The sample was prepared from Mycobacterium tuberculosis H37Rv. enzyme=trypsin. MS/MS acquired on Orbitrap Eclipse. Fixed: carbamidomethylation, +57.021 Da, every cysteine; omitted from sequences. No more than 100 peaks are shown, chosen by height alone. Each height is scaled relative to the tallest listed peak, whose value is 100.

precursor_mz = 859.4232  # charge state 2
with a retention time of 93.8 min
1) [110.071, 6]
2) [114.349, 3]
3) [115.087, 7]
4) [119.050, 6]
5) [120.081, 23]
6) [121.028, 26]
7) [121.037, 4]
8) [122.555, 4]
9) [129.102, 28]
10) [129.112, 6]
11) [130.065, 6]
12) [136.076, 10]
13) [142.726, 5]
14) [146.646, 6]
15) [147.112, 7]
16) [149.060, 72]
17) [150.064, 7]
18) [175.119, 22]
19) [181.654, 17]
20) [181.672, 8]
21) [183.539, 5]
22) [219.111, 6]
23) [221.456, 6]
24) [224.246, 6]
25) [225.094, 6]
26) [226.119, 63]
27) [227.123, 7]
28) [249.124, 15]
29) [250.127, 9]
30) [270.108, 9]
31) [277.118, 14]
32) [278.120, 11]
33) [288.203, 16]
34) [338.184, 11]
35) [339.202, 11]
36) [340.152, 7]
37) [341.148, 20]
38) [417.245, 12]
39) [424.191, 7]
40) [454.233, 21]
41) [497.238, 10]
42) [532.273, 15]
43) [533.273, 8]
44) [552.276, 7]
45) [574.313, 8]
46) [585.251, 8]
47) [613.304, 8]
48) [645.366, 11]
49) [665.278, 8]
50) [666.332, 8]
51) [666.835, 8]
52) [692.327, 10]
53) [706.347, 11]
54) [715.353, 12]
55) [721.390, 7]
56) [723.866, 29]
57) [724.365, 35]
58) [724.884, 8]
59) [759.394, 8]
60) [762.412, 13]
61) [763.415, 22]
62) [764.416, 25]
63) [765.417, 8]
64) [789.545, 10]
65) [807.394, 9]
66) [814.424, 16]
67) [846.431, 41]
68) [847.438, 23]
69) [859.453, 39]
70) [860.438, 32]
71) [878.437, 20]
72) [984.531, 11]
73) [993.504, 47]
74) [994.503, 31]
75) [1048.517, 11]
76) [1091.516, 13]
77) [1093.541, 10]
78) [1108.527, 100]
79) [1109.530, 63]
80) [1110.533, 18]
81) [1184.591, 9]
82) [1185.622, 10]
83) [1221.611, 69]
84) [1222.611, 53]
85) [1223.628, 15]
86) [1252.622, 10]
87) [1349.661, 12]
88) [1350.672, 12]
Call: GVDPQIDFSNIDEIR
P(correct): 99%
Next best: -
Mods: none | Formula: C74H116N20O27 | Monoisotopic mass: 1716.8319 Da | Precursor error: -0.0 ppm | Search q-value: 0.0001 | Measured neutral mass: 1716.832 Da
Matched peaks:
120.08 immonium F
129.10 a2
175.12 y1
226.12 internal PQ
227.12 internal PQ isotope
288.20 y2
339.20 internal PQI
341.15 internal DPQ
417.25 y3
454.23 internal DPQI
497.24 b5
532.27 y4
533.27 y4 isotope
666.33 y11-H2O 2+
666.84 y11-H2O 2+ isotope
715.35 y12-NH3 2+
723.87 y12 2+
724.37 y12 2+ isotope
759.39 y6
846.43 y7
847.44 y7 isotope
993.50 y8
994.50 y8 isotope
1108.53 y9
1109.53 y9 isotope
1110.53 y9 2nd isotope
1221.61 y10
1222.61 y10 isotope
1349.66 y11
1350.67 y11 isotope